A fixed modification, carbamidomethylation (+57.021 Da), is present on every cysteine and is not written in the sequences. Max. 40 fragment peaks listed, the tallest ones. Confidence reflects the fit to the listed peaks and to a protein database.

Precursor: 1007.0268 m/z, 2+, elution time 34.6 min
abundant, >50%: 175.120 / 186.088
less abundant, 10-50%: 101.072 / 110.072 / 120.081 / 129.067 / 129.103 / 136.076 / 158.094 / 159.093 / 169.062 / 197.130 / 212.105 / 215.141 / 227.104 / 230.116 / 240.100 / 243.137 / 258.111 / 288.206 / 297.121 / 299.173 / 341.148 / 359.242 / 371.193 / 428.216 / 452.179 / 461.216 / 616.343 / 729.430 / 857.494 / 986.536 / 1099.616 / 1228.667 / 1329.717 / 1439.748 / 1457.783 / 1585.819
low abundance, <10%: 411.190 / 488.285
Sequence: GQLEQQTEIEQLQEALR
How sure: 0.99
Could also be: n/a
Modified residues: none; Formula: C84H141N25O32; Explained intensity: 76%; Bond coverage: 15 of 16; Residues the ladder does not order: G1-Q2
Fragment ions: 101.072 -> Imm-Q | 158.094 -> a2 | 169.062 -> b2-NH3 | 175.120 -> y1 | 186.088 -> b2 | 212.105 -> int. QT-H2O | 215.141 -> int. LE-CO | 230.116 -> int. QT | 240.100 -> int. EQ-H2O | 243.137 -> int. LE | 258.111 -> int. EQ | 288.206 -> y2 | 299.173 -> b3 | 359.242 -> y3 | 371.193 -> int. QLE | 411.190 -> b4-NH3 | 428.216 -> b4 | 488.285 -> y4 | 616.343 -> y5 | 729.430 -> y6 | 857.494 -> y7 | 986.536 -> y8 | 1099.616 -> y9 | 1228.667 -> y10 | 1329.717 -> y11 | 1439.748 -> y12-H2O | 1457.783 -> y12 | 1585.819 -> y13

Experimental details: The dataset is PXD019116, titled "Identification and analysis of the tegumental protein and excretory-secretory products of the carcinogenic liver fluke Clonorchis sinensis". The study's record names Rattus norvegicus and Clonorchis sinensis. Recorded for this sample: time: adult stage. enzyme=trypsin. Tandem mass spectra were obtained on LTQ Orbitrap Elite.